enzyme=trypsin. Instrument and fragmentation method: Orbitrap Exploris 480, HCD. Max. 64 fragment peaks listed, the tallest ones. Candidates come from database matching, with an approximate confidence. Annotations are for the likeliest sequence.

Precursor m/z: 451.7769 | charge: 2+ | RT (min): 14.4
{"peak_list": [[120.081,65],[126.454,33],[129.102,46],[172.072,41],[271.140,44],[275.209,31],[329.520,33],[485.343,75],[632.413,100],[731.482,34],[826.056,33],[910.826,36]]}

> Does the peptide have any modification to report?
None.

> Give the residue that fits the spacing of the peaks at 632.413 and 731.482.
That is a gap of 99.069, so it matches valine (V) (residue mass 99.068).

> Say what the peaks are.
y2 = 275.209; y4 = 485.343; y5 = 632.413; y6 = 731.482; b2 = 172.072; b3 = 271.140; y1-H2O = 129.102; immonium F = 120.081

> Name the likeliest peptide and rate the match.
{"NGVFPIKK": 0.99}

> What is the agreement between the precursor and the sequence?
The calculated m/z is 451.7765, so the error is +0.8 ppm.